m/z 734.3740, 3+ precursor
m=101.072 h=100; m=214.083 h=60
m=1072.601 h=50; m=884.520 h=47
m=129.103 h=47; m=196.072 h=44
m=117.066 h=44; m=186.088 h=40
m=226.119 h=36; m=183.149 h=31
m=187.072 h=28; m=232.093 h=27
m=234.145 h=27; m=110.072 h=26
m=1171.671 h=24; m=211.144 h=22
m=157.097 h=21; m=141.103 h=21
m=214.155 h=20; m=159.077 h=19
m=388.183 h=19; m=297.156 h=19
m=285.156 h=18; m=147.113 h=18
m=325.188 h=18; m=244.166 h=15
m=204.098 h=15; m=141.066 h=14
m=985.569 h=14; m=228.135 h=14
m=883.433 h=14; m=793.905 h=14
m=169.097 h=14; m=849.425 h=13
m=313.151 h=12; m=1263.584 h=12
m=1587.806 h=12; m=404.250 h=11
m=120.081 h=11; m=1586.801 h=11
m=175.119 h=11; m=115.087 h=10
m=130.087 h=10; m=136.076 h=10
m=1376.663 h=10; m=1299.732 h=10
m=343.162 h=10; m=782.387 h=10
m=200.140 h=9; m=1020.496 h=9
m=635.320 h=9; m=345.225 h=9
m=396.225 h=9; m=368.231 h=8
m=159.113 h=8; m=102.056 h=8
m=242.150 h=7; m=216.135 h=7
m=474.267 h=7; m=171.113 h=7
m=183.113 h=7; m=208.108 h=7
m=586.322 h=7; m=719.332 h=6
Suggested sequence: [Carbamidomethyl]-SSVGVQPILNEHTFC[Carbamidomethyl]AGLSK, 75%
Neutral mass: 2200.100 Da
Assignments: {"imm. Q": 101.072, "imm. E": 102.056, "imm. H": 110.072, "a1": 117.066, "imm. F": 120.081, "y1-H2O": 129.103, "y1-NH3": 130.087, "y1": 147.113, "a2": 204.098, "b2-H2O": 214.083, "y2-H2O": 216.135, "b2": 232.093, "y2": 234.145, "internal AGL": 242.150, "internal GVQ": 285.156, "b3-H2O": 313.151, "internal VQP": 325.188, "b4": 388.183, "y4": 404.250, "y6": 635.320, "y7": 782.387, "y14++": 793.905, "y15-NH3++": 849.425, "y8": 883.433, "y9": 1020.496, "y11": 1263.584, "y12": 1376.663, "y14": 1586.801, "y14 M+1": 1587.806}

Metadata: Taxon: Equus caballus. Sample details: material: synovial fluid; extract: native (no depletion). The protease here was trypsin. What were the spectra measured on? Q Exactive.